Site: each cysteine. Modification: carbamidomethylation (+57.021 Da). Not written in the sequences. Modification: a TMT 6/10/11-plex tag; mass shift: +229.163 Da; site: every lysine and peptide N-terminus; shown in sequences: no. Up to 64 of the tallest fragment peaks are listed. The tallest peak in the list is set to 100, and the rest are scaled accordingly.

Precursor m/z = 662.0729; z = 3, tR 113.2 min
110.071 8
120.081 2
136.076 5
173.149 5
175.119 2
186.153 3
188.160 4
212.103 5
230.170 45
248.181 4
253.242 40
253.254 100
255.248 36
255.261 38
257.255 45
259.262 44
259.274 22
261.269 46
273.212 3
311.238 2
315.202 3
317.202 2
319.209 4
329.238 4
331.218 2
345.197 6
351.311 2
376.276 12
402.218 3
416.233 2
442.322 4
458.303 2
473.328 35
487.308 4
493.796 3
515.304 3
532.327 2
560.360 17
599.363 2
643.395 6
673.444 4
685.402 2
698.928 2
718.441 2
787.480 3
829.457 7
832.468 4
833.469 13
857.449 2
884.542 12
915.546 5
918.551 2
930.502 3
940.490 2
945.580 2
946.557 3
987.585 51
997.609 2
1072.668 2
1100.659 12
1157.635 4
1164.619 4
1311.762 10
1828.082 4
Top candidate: DGIKDLPNISPK, 0.99
Chemical formula: C81[13C]12H157N18[15N]3O25
Calculated monoisotopic mass: 1983.1973 Da
Share of listed intensity explained: 31%
Cleavages seen: 10 of 11
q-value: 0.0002
Protein: Proteasome subunit beta (MGAL_10B071292, A0A8B6CKU0)
Observed mass: 1983.197 Da
Order taken from the database: K4-D5
Annotation:
376.276,y1
473.328,y2
560.360,y3
673.444,y4
787.480,y5
884.542,y6
997.609,y7
345.197,b1
402.218,b2
515.304,b3
987.585,b5
1100.659,b6
599.363,b7²⁺
1311.762,b8
317.202,a1
487.308,a3
1072.668,a6
643.395,GIKD internal
230.170,intact tag

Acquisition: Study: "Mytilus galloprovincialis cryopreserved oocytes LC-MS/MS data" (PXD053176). Material from Mytilus galloprovincialis was analysed. Conditions of this sample: material: oocytes; multiplexed conditions: seawater control, DMSO 1.5 M, ethylene glycol 1.5 M, each cryoprotectant with flash freezing or monitored slow freezing; fraction: 5. Peptides were produced with trypsin as the protease. Measurements were performed with LTQ Orbitrap Elite as the instrument.